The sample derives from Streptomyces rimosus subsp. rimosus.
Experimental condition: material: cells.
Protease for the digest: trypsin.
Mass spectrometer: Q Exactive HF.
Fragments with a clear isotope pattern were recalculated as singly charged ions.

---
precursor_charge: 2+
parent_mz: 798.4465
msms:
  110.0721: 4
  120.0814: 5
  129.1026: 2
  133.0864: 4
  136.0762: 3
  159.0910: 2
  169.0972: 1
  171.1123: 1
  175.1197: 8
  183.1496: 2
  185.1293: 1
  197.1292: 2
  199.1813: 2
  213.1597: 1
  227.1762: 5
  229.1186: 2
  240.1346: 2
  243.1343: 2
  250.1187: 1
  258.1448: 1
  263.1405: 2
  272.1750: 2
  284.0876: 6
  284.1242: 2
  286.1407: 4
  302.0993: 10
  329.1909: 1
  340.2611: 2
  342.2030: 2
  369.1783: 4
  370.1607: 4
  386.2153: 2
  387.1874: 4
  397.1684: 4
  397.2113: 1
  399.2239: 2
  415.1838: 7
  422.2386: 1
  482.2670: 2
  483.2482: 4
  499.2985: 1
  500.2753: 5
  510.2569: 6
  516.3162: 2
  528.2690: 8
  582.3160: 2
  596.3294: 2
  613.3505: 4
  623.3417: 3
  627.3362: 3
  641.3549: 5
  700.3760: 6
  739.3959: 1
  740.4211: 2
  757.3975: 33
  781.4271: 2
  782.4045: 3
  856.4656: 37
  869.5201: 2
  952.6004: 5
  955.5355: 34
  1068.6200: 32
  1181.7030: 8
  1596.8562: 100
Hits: {"EGDLLLVVGSNLGGPR": "90%"}
Modified residues: none
Chemical formula: C69H118N20O23
Theoretical neutral mass: 1594.8679 Da
Matched intensity: 57%
Cleavages seen: 12 of 15
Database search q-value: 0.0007
Taxon: Streptomyces rimosus
Precursor neutral mass: 1594.878 Da
Order not shown by the fragments: E1-D3, S10-N11
Annotated peaks: y1 at 175.1197, y2 at 272.1750, y3 at 329.1909, y4 at 386.2153, y5 at 499.2985, y7 at 700.3760, y8 at 757.3975, y9 at 856.4656, y10 at 955.5355, y11 at 1068.6200, y12 at 1181.7030, b3 at 302.0993, b4 at 415.1838, b5 at 528.2690, b6 at 641.3549, b7 at 740.4211, b3-H2O at 284.0876, b5-H2O at 510.2569, b6-H2O at 623.3417, a4 at 387.1874, a5 at 500.2753, int. LG at 171.1123, int. LL-CO at 199.1813, int. LV at 213.1597, int. LL at 227.1762, int. DL at 229.1186, int. GDL at 286.1407, int. LLL at 340.2611, int. DLL at 342.2030, int. GDLL at 399.2239